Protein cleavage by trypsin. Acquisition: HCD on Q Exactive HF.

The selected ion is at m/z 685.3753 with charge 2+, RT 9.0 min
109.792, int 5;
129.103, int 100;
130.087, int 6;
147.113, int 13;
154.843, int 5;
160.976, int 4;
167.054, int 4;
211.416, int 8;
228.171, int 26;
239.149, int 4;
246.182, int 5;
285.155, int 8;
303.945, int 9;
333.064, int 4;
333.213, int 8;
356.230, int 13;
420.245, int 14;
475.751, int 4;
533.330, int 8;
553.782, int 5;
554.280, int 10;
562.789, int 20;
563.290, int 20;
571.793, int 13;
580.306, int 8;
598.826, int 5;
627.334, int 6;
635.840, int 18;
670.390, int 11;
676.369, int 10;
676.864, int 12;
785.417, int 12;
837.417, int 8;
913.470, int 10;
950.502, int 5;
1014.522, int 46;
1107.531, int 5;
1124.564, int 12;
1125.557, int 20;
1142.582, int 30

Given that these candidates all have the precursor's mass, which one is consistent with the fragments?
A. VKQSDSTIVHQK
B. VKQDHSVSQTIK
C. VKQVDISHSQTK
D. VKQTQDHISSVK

Option D, VKQTQDHISSVK.

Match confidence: 99%
Fragment assignments: y1 = 147.113, y2 = 246.182, y3 = 333.213, y4 = 420.245, y5 = 533.330, y6 = 670.390, y7 = 785.417, y8 = 913.470, y9 = 1014.522, y10 = 1142.582, y10²⁺ = 571.793, y11²⁺ = 635.840, b2 = 228.171, b3 = 356.230, b7 = 837.417, b8 = 950.502, b8²⁺ = 475.751, b10 = 1124.564, b10²⁺ = 562.789, y1-H2O = 129.103, y1-NH3 = 130.087, y10-NH3 = 1125.557, y11-NH3²⁺ = 627.334, b10-NH3 = 1107.531, b10-H2O²⁺ = 553.782, b10-NH3²⁺ = 554.280, precursor-H2O²⁺ = 676.369, precursor-NH3²⁺ = 676.864, b10²⁺ 13C = 563.290